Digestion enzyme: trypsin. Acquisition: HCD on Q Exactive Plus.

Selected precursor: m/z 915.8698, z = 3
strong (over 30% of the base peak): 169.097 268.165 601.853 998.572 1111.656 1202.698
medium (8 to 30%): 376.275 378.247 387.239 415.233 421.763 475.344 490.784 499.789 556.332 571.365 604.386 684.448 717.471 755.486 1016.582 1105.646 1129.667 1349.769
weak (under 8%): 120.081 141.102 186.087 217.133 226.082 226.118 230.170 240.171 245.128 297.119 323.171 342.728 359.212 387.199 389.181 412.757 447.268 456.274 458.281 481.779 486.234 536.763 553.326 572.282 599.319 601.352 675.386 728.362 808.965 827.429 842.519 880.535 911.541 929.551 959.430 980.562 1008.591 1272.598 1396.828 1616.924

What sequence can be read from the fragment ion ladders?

Converting the precursor at m/z 915.8698 (3+) to neutral mass gives 2744.588 Da.

In the y series, reading runs from the C-terminus and begins at water plus a proton (19.018):
y1 376.275: +357.257 = K(+229.16)
y2 475.344: +99.069 = V
y3 604.386: +129.042 = E
y4 717.471: +113.085 = L/I
y5 880.535: +163.064 = Y
y6 1008.591: +128.056 = Q
y7 1105.646: +97.055 = P
y8 1202.698: +97.052 = P
y9 1349.769: +147.071 = F
y(n) 1616.924: +267.155 = a gap, left open
Subtracting the last y ion from MH+: 1128.67 = a gap, left open

Starting from a proton (1.007), the b series reads from the N-terminus:
b1 359.212: +358.205 = E with the terminal +229.16
b2 458.281: +99.069 = V
b3 571.365: +113.084 = L/I
b4 684.448: +113.083 = L/I
b5 755.486: +71.038 = A
b6 842.519: +87.033 = S
b7 929.551: +87.032 = S
b8 1016.582: +87.031 = S
b9 1129.667: +113.085 = L/I
b(n) 1396.828: +267.161 = a gap, left open

From these steps alone: [TMT6plex]-EVLLASSSL(267.161 Da)FPPQYLEVK[TMT6plex]. I and L are not distinguished.

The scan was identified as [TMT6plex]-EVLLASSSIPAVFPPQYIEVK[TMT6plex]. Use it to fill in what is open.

267.161 = PAV (calculated 267.158)
The whole peptide comes to 2744.577 Da, against 2744.588 measured.

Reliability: almost certain
Identified fragments: {"120.081": "imm(F)", "141.102": "internal PA-CO", "169.097": "internal PA", "217.133": "internal FP-CO", "226.118": "internal PQ", "230.170": "cleaved tag", "245.128": "internal FP", "268.165": "internal PAV", "323.171": "internal PPQ", "359.212": "b1", "376.275": "y1", "389.181": "internal PQY", "415.233": "internal PAVF", "458.281": "b2", "475.344": "y2", "486.234": "internal PPQY", "553.326": "y7 2+", "571.365": "b3", "599.319": "internal PPQYI", "601.853": "y8 2+", "604.386": "y3", "675.386": "y9 2+", "684.448": "b4", "717.471": "y4", "728.362": "internal PPQYIE", "755.486": "b5", "808.965": "y12 2+", "842.519": "b6", "880.535": "y5", "911.541": "b7-H2O", "929.551": "b7", "998.572": "b8-H2O", "1008.591": "y6", "1016.582": "b8", "1105.646": "y7", "1111.656": "b9-H2O", "1129.667": "b9", "1202.698": "y8", "1349.769": "y9", "1396.828": "b12", "1616.924": "y12"}